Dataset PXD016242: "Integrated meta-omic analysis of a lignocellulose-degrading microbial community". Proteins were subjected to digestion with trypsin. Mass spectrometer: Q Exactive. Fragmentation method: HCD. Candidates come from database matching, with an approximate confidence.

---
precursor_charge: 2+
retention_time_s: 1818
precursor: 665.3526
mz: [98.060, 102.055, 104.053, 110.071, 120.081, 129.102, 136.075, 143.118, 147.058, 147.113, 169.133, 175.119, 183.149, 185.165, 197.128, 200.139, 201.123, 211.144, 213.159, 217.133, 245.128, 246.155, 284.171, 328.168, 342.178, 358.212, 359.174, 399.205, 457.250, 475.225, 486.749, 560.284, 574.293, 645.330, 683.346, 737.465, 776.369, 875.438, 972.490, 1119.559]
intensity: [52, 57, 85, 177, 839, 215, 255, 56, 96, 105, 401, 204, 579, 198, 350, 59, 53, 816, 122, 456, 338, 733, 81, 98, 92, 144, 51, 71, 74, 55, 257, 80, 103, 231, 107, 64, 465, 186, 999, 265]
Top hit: LPFPVMAVNDAR (high)
PTMs: none
Elemental formula: C60H96N16O16S
Precursor error: -0.3 ppm
Protein: Adenosylhomocysteinase (ahcY, B5Y6W7)
Location: 165-176
Protein's organism: Coprothermobacter proteolyticus
Residues the ladder does not order: L1-P2, N9-D10
Matched peaks:
m/z 104.05: M immonium
m/z 120.08: F immonium
m/z 169.13: internal PV-CO
m/z 175.12: y1
m/z 183.15: a2
m/z 197.13: internal PV
m/z 211.14: b2
m/z 217.13: internal PF-CO
m/z 245.13: internal PF
m/z 246.16: y2
m/z 328.17: internal PVM
m/z 342.18: internal PFP
m/z 358.21: b3
m/z 399.21: internal PVMA
m/z 475.23: y4
m/z 486.75: y9 2+
m/z 560.28: y10 2+
m/z 574.29: y5
m/z 645.33: y6
m/z 776.37: y7
m/z 875.44: y8
m/z 972.49: y9
m/z 1119.56: y10